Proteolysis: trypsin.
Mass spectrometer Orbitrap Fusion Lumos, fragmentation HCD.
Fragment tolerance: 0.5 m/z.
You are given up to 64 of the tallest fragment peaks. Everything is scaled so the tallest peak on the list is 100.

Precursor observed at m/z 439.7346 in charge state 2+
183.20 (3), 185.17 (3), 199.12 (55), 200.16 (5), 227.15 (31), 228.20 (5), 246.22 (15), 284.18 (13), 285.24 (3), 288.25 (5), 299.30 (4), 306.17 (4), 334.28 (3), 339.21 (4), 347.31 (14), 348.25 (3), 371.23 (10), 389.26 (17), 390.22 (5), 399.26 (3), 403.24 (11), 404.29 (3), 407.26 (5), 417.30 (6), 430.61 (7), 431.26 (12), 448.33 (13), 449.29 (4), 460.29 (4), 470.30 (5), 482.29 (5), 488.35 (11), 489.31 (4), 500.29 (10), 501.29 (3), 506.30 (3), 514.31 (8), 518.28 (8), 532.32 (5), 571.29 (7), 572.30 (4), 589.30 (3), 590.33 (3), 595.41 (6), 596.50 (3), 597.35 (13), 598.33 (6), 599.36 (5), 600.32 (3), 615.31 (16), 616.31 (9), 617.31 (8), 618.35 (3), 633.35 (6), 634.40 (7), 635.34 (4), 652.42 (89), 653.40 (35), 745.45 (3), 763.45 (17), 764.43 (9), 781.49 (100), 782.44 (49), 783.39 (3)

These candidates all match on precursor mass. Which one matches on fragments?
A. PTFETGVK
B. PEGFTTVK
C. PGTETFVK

B
Tally of matched b and y ions: 5 for A, 11 for B and 3 for C.

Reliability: 99%
Fragment matches: 199.12 = a2; 227.15 = b2; 246.22 = y2; 284.18 = b3; 347.31 = y3; 403.24 = a4; 448.33 = y4; 449.29 = y4 isotope; 514.31 = b5-H2O; 532.32 = b5; 595.41 = y5; 596.50 = y5 isotope; 615.31 = b6-H2O; 616.31 = b6-H2O isotope; 633.35 = b6; 634.40 = y6-H2O; 652.42 = y6; 653.40 = y6 isotope; 763.45 = y7-H2O; 781.49 = y7; 782.44 = y7 isotope